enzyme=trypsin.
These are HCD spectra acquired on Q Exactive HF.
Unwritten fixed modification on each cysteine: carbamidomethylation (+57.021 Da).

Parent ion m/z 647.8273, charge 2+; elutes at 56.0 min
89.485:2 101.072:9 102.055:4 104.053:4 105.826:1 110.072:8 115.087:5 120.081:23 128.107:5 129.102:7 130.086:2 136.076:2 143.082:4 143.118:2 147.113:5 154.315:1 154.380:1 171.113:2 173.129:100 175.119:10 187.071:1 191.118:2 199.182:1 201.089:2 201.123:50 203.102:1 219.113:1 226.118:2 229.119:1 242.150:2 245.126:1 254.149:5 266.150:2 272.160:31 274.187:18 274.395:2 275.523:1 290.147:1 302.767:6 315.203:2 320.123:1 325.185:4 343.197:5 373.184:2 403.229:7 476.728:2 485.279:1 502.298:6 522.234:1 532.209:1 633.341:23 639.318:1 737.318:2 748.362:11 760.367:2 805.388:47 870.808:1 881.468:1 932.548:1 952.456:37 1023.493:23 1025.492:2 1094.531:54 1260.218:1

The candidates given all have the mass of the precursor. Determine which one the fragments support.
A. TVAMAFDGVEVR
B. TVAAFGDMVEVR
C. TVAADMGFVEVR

Answer: B

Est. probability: 99%
Assignments: 102.055 -> imm. E | 104.053 -> imm. M | 115.087 -> internal AA-CO | 120.081 -> imm. F | 143.082 -> internal AA | 143.118 -> internal VA-CO | 171.113 -> internal VA | 173.129 -> a2 | 175.119 -> y1 | 191.118 -> internal AF-CO | 201.123 -> b2 | 219.113 -> internal AF | 229.119 -> internal VE | 242.150 -> internal VAA | 254.149 -> b3-H2O | 272.160 -> b3 | 274.187 -> y2 | 290.147 -> internal AAF | 315.203 -> a4 | 320.123 -> internal FGD | 325.185 -> b4-H2O | 343.197 -> b4 | 403.229 -> y3 | 476.728 -> y8++ | 502.298 -> y4 | 633.341 -> y5 | 639.318 -> p-NH3++ | 748.362 -> y6 | 805.388 -> y7 | 952.456 -> y8 | 1023.493 -> y9 | 1094.531 -> y10